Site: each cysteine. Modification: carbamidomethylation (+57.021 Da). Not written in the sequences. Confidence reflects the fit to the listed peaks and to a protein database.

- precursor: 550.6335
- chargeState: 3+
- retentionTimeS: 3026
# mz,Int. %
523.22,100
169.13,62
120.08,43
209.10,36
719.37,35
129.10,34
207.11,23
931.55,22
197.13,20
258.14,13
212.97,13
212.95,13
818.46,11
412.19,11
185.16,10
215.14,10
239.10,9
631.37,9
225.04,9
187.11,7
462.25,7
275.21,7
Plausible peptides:
1) HAEGQPVLVGTVSVEK | 0.90
Formula: C72H120N20O24
Intensity explained: 44%
From protein: Protein translocase subunit SecA (secA, A0AAJ5V9M0)
Position in protein: 428-443
Measured neutral mass: 1648.879 Da
Residues the ladder does not order: H1-A2, E3-Q5, P6-V7, V9-V12, S13-K16
Fragment annotation: 129.10 is y1-H2O, 209.10 is b2, 258.14 is y2-H2O, 462.25 is y4, 523.22 is b5, 818.46 is y8, 931.55 is y9

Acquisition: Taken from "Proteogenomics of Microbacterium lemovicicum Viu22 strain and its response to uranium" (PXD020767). Organism of origin: Microbacterium sp. LEw-1055. Conditions of this sample: strain: Viu22. Protease for the digest: trypsin. Instrument = Q Exactive HF.